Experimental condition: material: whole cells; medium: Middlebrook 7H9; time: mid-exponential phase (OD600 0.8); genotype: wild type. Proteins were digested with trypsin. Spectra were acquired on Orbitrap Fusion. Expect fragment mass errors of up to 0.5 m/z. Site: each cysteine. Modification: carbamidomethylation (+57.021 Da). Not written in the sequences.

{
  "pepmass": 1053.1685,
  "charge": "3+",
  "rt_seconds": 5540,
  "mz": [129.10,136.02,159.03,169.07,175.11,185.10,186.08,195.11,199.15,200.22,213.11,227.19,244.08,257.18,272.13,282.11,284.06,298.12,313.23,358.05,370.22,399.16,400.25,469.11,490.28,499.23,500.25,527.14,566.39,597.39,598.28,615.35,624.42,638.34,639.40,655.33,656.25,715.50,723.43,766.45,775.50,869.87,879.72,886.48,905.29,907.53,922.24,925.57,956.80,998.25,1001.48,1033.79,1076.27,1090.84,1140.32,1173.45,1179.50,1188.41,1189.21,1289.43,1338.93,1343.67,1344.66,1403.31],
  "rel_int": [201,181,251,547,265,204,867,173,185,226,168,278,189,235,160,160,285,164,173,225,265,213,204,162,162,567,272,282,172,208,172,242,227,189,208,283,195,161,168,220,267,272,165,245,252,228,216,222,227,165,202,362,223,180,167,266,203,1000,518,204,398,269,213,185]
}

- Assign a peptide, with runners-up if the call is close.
  GQAPEGGWPVIAWAHGTVGLGDDCAPSAQPR (confidence 99%)

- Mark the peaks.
    175.11 y1 +R
  272.13 y2 +P
  400.25 y3 +Q
  655.33 y6 +PSA
  886.48 y8 +CA
  1001.48 y9 +D
  1173.45 y11 +GD
  1343.67 y13 +GL
  869.87 y17 2+
  998.25 y19 2+ +WA
  1033.79 y20 2+ +A
  1188.41 y23 2+ +PVI
  186.08 b2 +GQ
  257.18 b3 +A
  597.39 b7
  638.34 y6-NH3
  169.07 b2-NH3
  159.03 immonium W
  1344.66 y13 M+1

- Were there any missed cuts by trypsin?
  Count: 0.

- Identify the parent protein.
  Secretory lipase (MSMEI_2321, I7G6E2), residues 95 to 125 (shared; other genes: 1).